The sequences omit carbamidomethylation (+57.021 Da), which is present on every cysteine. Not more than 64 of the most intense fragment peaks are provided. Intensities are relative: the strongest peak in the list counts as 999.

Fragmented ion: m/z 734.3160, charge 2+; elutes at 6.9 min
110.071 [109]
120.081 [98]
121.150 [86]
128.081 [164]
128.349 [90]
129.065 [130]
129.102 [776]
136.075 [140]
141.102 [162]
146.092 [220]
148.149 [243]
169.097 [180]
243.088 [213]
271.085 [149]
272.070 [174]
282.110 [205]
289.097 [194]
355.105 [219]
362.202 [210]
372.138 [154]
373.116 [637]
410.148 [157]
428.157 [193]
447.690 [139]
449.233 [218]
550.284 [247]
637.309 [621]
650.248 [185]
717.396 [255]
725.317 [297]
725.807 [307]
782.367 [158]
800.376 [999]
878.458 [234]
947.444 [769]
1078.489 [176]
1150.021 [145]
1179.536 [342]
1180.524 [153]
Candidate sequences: {"QCTMFYSTSNTK": 0.99}
Mods: only the fixed ones
Chemical formula: C61H94N16O22S2
Mass error: +0.3 ppm
Bonds covered: 8 of 11
Measured neutral mass: 1466.617 Da
Peak annotations: immonium F 120.08, y1-18 129.10, immonium Y 136.08, b2-18 271.09, b2-17 272.07, b2 289.10, y3 362.20, b3-18 372.14, b3-17 373.12, y4 449.23, y5 550.28, y6 637.31, b5-18 650.25, precursor-18^2 725.32, precursor-17^2 725.81, y7-18 782.37, y7 800.38, y8 947.44, y9 1078.49, y10 1179.54

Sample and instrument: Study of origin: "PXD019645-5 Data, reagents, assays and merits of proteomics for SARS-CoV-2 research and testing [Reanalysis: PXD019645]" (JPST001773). Peptides were produced with trypsin as the protease. What were the spectra measured on? Orbitrap Fusion Lumos.